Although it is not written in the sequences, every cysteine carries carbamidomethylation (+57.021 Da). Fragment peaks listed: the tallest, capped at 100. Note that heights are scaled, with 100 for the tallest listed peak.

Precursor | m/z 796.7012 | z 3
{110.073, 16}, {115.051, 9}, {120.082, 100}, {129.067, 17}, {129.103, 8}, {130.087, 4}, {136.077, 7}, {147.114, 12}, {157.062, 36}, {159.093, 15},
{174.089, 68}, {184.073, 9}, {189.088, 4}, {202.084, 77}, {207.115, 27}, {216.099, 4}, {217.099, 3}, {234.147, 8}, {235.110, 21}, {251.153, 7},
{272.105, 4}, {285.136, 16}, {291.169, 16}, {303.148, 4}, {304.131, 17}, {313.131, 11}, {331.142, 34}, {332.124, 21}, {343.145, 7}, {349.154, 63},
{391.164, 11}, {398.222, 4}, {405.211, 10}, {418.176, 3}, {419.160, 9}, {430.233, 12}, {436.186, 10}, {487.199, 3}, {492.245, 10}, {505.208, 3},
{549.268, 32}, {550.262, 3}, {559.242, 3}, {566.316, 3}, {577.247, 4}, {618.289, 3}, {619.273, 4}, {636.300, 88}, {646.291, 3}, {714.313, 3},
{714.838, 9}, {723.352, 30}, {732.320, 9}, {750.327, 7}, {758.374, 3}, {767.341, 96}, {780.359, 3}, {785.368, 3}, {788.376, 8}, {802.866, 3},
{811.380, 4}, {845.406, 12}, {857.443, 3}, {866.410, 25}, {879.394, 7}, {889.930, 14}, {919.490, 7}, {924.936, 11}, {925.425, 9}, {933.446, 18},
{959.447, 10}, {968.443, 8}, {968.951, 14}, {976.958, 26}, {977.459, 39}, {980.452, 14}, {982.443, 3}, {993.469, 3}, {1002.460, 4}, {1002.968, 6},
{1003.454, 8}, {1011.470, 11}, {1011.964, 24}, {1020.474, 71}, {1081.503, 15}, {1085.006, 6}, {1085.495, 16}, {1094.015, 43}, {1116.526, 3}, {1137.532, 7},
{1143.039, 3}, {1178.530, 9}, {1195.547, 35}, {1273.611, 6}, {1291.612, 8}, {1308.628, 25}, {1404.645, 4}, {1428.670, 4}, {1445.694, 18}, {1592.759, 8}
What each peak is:
120.08 immonium F
767.34 y8
636.30 y7
202.08 b2
1020.47 y19²⁺
174.09 a2
349.15 b3
1094.02 y20²⁺
977.46 y18²⁺+i
1195.55 y12
331.14 b3-H2O
549.27 y6
723.35 y14²⁺
207.12 SF-CO internal
976.96 y18²⁺
1308.63 y13
866.41 y9
1011.96 y19-NH3²⁺
235.11 SF internal
332.12 b3-NH3
933.45 y17²⁺
1445.69 y14
1085.50 y20-NH3²⁺
291.17 y3
110.07 immonium H
285.14 FH internal
159.09 immonium W
1081.50 y11
968.95 y18-NH3²⁺+i
980.45 y10
889.93 y16²⁺
147.11 y1
924.94 y17-NH3²⁺
1011.47 y19-H2O²⁺
405.21 y4
436.19 b4
492.25 y5
184.07 b2-H2O
714.84 y14-NH3²⁺
419.16 b4-NH3
1178.53 y12-NH3
234.15 y2
968.44 y18-NH3²⁺
1592.76 y15
129.10 y1-H2O
1291.61 y13-NH3
788.38 y15-NH3²⁺
1137.53 y21²⁺
251.15 HL internal
1085.01 y20-H2O²⁺
216.10 NT internal
130.09 y1-NH3
398.22 FHL internal
1428.67 y14-NH3
619.27 y7-NH3
811.38 b14²⁺
505.21 b5-H2O
802.87 b14-NH3²⁺
618.29 y7-H2O
418.18 b4-H2O
217.10 SF-H2O internal
Shortlist:
#1 NSFSSSWFHLNTNVMSGSNGSK: 0.99
Modified residues: none; Calculated mass: 2387.0601 Da; Error: +9.1 ppm; Intensity explained: 83%; Species: Homo sapiens; Measured neutral mass: 2387.082 Da; Order taken from the database: none

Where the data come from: Sample from Homo sapiens. The peptides result from digestion with trypsin. For these spectra the fragmentation method was HCD.